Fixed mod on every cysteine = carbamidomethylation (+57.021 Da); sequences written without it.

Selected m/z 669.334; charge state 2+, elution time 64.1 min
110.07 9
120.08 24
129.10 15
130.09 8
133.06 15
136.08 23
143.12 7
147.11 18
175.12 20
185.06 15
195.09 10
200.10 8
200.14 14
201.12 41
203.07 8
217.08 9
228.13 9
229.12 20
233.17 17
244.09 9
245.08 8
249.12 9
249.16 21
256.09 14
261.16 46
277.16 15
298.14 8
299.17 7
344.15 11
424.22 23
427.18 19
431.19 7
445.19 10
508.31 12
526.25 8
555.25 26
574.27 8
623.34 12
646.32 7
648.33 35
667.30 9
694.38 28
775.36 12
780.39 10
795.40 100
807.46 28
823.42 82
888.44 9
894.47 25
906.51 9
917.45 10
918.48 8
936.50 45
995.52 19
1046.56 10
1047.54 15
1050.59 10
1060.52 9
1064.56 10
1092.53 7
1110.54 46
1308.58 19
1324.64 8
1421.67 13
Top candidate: DSAQELADTFIK
Posterior probability: 0.99
Modified residues: none | Molecular formula: C58H92N14O22 | Calculated monoisotopic mass: 1336.6511 Da | Share of listed intensity explained: 23% | Bonds covered: 8 of 11 | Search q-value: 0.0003 | Observed mass: 1336.653 Da | Order taken from the database: D1-S2, T9-I11
Ions assigned: 120.08 (imm F), 129.10 (y1-18), 130.09 (y1-17), 147.11 (y1), 185.06 (b2-18), 203.07 (b2), 256.09 (b3-18), 508.31 (y4), 623.34 (y5), 694.38 (y6), 807.46 (y7), 936.50 (y8), 1046.56 (y9-18), 1047.54 (y9-17), 1064.56 (y9)
Probable co-eluting peptide: DQDEVIDFEHLAGNYDK, 3+, precursor 669.97. Ions: 244.09 (b2), 667.30 (y6), 780.39 (y7), 917.45 (y8), 1308.58 (y11), 1421.67 (y12)

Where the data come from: The peptides result from digestion with trypsin. The mass spectrometer was Orbitrap Exploris 480.